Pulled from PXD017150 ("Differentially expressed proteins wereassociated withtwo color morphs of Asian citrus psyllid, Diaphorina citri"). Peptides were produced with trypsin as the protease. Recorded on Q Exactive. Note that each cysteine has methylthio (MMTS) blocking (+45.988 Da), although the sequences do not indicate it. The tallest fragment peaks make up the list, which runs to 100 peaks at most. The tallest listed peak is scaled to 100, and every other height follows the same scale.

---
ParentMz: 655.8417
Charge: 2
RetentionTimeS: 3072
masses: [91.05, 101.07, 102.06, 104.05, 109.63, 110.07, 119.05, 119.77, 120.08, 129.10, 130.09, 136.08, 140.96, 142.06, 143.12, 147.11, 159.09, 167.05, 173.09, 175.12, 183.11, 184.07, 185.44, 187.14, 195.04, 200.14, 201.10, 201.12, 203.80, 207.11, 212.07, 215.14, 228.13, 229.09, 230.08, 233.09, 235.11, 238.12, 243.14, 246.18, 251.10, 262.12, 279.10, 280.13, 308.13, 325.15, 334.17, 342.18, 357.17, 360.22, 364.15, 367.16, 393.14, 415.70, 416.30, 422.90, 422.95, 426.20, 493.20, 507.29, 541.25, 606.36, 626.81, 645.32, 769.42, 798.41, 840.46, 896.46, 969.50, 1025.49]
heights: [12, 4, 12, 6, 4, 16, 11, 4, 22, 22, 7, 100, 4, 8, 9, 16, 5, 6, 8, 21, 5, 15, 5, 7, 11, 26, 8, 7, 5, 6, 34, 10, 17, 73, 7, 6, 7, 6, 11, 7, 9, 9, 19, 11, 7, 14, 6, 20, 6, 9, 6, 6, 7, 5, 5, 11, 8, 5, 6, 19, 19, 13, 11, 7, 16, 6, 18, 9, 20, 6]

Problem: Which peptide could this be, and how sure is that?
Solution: NNLEAYVFNVK (prob. 0.99)

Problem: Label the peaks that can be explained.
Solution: y1 147.11, y2 246.18, y3 360.22, y4 507.29, y5 606.36, y6 769.42, y7 840.46, y8 969.50, b2 229.09, b3 342.18, y1-H2O 129.10, y1-NH3 130.09, b2-NH3 212.07, b3-NH3 325.15, a2 201.10, int(NL-CO) 200.14, int(AY-CO) 207.11, int(LE-CO) 215.14, int(NL) 228.13, int(AY) 235.11, int(LE) 243.14, int(FN) 262.12, int(AYV) 334.17, int(EAY) 364.15, Imm-E 102.06, Imm-F 120.08, Imm-Y 136.08

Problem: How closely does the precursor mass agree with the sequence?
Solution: The m/z calculates to 655.8406, so the error is +1.7 ppm.

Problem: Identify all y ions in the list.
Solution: y1, y2, y3, y4, y5, y6, y7 and y8.

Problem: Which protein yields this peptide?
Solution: Heat shock protein 70 A1-like (LOC103513939, A0A1S3DAN2), residues 538 to 548; number of other genes with the same peptide: 4.

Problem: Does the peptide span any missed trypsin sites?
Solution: There are none.